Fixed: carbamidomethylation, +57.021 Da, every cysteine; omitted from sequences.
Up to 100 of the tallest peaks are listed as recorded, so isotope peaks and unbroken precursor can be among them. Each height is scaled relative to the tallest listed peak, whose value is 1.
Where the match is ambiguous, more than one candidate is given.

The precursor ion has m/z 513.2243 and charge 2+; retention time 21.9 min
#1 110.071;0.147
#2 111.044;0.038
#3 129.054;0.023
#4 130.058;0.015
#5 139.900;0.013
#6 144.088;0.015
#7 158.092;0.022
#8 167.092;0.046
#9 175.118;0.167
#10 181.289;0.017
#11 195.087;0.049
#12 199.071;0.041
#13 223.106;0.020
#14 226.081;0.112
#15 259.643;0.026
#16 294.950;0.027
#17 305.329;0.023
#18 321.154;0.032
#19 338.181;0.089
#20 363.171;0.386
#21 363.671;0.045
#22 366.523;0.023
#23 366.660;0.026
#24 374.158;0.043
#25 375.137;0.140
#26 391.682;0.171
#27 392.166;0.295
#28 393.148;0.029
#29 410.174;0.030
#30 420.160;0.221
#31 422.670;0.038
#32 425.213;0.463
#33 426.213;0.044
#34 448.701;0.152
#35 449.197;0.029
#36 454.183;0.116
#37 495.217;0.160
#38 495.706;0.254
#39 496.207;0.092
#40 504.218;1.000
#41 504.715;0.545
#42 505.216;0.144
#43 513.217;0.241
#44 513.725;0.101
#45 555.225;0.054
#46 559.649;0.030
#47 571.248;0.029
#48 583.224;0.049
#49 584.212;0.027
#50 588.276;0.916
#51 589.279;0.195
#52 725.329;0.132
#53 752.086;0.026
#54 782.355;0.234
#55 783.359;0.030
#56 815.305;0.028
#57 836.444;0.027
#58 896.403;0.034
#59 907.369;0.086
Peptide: ENGHYSYR (99%)
Modifications: none; Formula: C44H60N14O15; Mass error: -2.2 ppm; Share of listed intensity explained: 72%; Bonds covered: 7 of 7; Source protein: Transcriptional enhancer factor TEF-3 (TEAD4, Q15561); Residues: 353-360; Organism: Homo sapiens; Observed mass: 1024.434 Da; Stretches of unproven order: none
What each peak is:
m/z 110.071: immonium H
m/z 158.092: y1-NH3+
m/z 167.092: internal GH-CO
m/z 175.118: y1+
m/z 195.087: internal GH
m/z 226.081: b2-H2O+
m/z 321.154: y2-NH3+
m/z 338.181: y2+
m/z 363.171: y5++
m/z 363.671: y5++ iso1
m/z 391.682: y6++
m/z 420.160: b4-H2O+
m/z 425.213: y3+
m/z 426.213: y3+ iso1
m/z 448.701: y7++
m/z 504.218: parent-H2O++
m/z 504.715: parent-H2O++ iso1
m/z 505.216: parent-H2O++ iso2
m/z 571.248: y4-NH3+
m/z 583.224: b5-H2O+
m/z 584.212: b5-NH3+
m/z 588.276: y4+
m/z 589.279: y4+ iso1
m/z 725.329: y5+
m/z 782.355: y6+
m/z 783.359: y6+ iso1
m/z 896.403: y7+

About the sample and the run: Source species: Homo sapiens. How were the ions fragmented? By HCD.